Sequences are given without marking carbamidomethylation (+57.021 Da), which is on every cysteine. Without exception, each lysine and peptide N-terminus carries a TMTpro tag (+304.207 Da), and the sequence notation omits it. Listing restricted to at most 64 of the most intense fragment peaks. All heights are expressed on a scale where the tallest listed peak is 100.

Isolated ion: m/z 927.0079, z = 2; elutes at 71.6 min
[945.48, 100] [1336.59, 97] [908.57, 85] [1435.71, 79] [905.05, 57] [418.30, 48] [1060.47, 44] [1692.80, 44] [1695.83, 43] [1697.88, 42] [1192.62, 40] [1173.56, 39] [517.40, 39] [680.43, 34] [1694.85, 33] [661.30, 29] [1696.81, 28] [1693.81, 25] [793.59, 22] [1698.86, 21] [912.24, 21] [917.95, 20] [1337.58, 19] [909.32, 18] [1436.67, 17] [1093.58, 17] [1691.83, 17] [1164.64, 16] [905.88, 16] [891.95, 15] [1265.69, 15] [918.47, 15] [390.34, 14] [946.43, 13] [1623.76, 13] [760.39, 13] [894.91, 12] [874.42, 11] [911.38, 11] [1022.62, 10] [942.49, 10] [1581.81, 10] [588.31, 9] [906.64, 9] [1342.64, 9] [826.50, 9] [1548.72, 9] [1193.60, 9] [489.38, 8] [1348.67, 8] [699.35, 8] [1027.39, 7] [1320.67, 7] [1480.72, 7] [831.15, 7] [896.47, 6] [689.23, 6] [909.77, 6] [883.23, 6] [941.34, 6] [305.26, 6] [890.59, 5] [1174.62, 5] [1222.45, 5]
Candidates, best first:
1. LVYLDNAATSQTPR - almost certain
Modified residues: only the fixed ones | Formula: C75[13C]7H134N20[15N]2O26 | Theoretical neutral mass: 1852.0015 Da | Precursor error: -0.1 ppm | Matched intensity: 56% | Bond coverage: 11 of 13 | Protein's organism: Streptomyces formicae | Order taken from the database: S10-Q11, P13-R14
Peak annotations:
[945.48, 100][y9] [1336.59, 97][y12] [908.57, 85][b5] [1435.71, 79][y13] [905.05, 57][?] [418.30, 48][b1] [1060.47, 44][y10] [1692.80, 44][?] [1695.83, 43][?] [1697.88, 42][?] [1192.62, 40][?] [1173.56, 39][y11] [517.40, 39][b2] [680.43, 34][b3] [1694.85, 33][?] [661.30, 29][?] [1696.81, 28][?] [1693.81, 25][?] [793.59, 22][b4] [1698.86, 21][?] [912.24, 21][?] [917.95, 20][precursor-H2O^2+] [1337.58, 19][y12 M+1] [909.32, 18][?] [1436.67, 17][y13 M+1] [1093.58, 17][b7] [1691.83, 17][?] [1164.64, 16][b8] [905.88, 16][?] [891.95, 15][?] [1265.69, 15][b9] [918.47, 15][?] [390.34, 14][a1] [946.43, 13][y9 M+1] [1623.76, 13][?] [760.39, 13][y7] [894.91, 12][?] [874.42, 11][?] [911.38, 11][?] [1022.62, 10][b6] [942.49, 10][?] [1581.81, 10][b12] [588.31, 9][y5] [906.64, 9][?] [1342.64, 9][?] [826.50, 9][?] [1548.72, 9][?] [1193.60, 9][?] [489.38, 8][a2] [1348.67, 8][?] [699.35, 8][?] [1027.39, 7][?] [1320.67, 7][?] [1480.72, 7][b11] [831.15, 7][?] [896.47, 6][?] [689.23, 6][y6] [909.77, 6][?] [883.23, 6][?] [941.34, 6][?] [305.26, 6][?] [890.59, 5][b5-H2O] [1174.62, 5][y11 M+1] [1222.45, 5][?]

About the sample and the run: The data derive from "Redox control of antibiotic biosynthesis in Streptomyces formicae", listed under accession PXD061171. The sample comes from Streptomyces formicae. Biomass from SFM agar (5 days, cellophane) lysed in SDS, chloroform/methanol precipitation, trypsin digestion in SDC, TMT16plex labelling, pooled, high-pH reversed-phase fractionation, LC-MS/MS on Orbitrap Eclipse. Sample conditions: material: whole-cell biomass; medium: SFM agar; time: 5 days growth. The digestion used trypsin. Fragment spectra were generated by CID and measured on Orbitrap Eclipse. Fragment tolerance: 0.5 m/z.